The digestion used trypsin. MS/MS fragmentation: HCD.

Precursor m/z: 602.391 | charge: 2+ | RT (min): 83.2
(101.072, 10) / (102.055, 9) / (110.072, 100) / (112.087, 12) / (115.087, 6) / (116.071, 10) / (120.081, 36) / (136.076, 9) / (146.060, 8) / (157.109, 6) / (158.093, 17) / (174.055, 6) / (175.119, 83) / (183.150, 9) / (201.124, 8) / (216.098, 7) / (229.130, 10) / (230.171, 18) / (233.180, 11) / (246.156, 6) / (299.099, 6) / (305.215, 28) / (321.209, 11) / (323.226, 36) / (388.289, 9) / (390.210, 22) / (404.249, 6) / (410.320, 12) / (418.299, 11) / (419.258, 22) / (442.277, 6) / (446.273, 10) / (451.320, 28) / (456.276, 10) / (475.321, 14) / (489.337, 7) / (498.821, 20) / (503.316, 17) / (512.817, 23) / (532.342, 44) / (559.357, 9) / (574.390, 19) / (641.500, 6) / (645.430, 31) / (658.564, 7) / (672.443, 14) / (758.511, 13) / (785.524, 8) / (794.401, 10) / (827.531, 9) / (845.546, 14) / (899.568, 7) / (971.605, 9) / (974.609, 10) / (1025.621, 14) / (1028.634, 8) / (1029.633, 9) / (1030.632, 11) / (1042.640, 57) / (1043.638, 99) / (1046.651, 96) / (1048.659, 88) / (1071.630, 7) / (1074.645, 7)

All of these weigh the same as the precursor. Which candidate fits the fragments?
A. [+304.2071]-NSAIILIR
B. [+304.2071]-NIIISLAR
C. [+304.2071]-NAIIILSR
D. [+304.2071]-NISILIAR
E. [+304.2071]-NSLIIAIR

Choice B ([+304.2071]-NIIISLAR).

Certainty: 0.99
Ions assigned:
- 112.087: immonium R-17
- 157.109: y1-18
- 158.093: y1-17
- 175.119: y1
- 229.130: y2-17
- 246.156: y2
- 305.215: whole tag
- 419.258: b1
- 446.273: y4
- 532.342: b2
- 559.357: y5
- 645.430: b3
- 672.443: y6
- 758.511: b4
- 785.524: y7
- 827.531: b5-18
- 845.546: b5